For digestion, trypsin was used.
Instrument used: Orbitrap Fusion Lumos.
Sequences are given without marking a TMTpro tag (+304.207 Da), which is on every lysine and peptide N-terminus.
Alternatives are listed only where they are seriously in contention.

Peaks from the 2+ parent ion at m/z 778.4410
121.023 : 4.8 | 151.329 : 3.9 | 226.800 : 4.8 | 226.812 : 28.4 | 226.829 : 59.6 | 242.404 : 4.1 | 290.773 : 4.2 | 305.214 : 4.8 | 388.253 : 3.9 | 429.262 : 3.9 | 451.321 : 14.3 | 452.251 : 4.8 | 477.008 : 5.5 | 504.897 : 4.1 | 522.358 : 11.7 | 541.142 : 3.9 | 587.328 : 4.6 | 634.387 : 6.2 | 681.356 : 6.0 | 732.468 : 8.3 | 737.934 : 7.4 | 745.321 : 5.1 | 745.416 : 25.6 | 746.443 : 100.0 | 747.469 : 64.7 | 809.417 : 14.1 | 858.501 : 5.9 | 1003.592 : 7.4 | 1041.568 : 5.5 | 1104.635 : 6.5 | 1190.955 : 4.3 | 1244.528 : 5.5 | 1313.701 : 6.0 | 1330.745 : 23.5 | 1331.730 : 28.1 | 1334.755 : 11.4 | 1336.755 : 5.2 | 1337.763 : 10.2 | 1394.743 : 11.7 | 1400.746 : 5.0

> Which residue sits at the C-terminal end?
K, that is, lysine.

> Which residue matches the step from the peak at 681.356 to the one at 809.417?
Gap: 128.061 | Match: glutamine (Q) | Residue mass: 128.059

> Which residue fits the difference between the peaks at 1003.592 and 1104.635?
Measured gap 101.043 versus residue mass 101.048: a match to threonine (T).

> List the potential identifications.
1) M(ox)TQQPQAK | confident

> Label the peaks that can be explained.
prec-64^2 = 746.443; y4 = 747.469; b4-64 = 745.416; y1 = 451.321; b4 = 809.417; y2 = 522.358; y6 = 1003.592; y7 = 1104.635; b3 = 681.356; y5-17 = 858.501; b7-64 = 1041.568; whole tag = 305.214; b1 = 452.251